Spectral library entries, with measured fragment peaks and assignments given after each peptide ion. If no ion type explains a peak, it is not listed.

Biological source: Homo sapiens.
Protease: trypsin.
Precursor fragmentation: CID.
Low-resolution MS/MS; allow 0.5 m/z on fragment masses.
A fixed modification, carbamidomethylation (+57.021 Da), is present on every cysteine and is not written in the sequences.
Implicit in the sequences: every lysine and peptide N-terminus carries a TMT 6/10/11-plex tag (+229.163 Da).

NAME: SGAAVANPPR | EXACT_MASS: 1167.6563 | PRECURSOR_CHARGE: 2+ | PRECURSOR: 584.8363
327.2 ... 12.2 "y6^2"
352.3 ... 33.9 "y3-NH3"
369.2 ... 23.6 "y3"
445.3 ... 16.9 "b3"
483.4 ... 11.7 "y4"
516.3 ... 25.1 "b4"
575.9 ... 100.0 "precursor-H2O^2"
615.4 ... 29.5 "b5"
616.4 ... 14.3 "b5 13C"
653.4 ... 14.9 "y6"
686.4 ... 27.2 "b6"
724.4 ... 17.1 "y7"
800.4 ... 98.9 "b7"
801.4 ... 29.9 "b7 13C"
852.5 ... 31.7 "y9"
ID confidence: 99%

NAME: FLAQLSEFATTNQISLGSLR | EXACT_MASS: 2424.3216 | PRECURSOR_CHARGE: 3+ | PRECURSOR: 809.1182
375.3 ... 9.3 "y3"
432.3 ... 22.2 "y4"
545.4 ... 13.1 "y5"
619.0 ... 11.1 "b9^2"
632.4 ... 37.0 "y6"
633.3 ... 11.9 "y6 13C"
660.5 ... 8.9 "b10-H2O^2"
711.0 ... 28.2 "b11-H2O^2"
745.4 ... 12.4 "y7"
889.6 ... 10.8 "b6"
897.7 ... 100.0 "b14^2"
941.3 ... 13.2 "b15^2"
987.5 ... 10.4 "y9"
988.7 ... 25.9 "b16-H2O^2"
1236.6 ... 7.5 "b9"
ID confidence: 99%